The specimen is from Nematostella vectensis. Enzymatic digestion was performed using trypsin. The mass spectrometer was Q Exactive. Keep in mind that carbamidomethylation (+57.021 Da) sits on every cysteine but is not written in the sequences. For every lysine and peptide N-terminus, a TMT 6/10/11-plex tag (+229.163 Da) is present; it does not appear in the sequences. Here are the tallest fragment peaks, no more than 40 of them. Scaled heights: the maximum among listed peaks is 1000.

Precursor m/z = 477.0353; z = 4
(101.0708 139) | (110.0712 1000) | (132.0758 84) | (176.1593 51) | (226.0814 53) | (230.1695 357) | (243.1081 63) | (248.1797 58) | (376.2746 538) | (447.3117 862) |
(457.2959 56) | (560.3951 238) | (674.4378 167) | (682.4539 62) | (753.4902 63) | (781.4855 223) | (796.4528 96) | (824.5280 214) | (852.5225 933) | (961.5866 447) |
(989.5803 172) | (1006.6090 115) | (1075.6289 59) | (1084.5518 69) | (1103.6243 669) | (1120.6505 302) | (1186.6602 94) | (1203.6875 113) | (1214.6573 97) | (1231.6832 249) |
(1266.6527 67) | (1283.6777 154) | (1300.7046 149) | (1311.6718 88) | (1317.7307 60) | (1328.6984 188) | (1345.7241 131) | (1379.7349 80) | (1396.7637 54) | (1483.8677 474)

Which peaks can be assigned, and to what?
y1 +K 376.2746 | y2 +A 447.3117 | y3 +L 560.3951 | y4 +N 674.4378 | b5 781.4855 | b6 +A 852.5225 | b7 +H 989.5803 | b8 +N 1103.6243 | b9 +Q 1231.6832 | b10 +N 1345.7241 | b9-NH3 1214.6573 | b10-NH3 1328.6984 | a5 753.4902 | a6 824.5280 | a7 961.5866 | a8 1075.6289 | a9 1203.6875 | a10 1317.7307 | int NQ 243.1081 | imm(Q) 101.0708 | imm(H) 110.0712 | tag ion 230.1695

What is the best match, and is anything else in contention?
RPNIAAHNQNLAK
Probability correct: 0.99

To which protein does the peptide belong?
Uncharacterized protein (NEMVEDRAFT_v1g217061, A7ST30), residues 609 to 621.

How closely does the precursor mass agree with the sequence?
The theoretical value, m/z 477.0350, yields a relative error of +0.6 ppm.

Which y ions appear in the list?
y1, y2, y3 and y4.

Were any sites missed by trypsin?
Missed cleavages: none.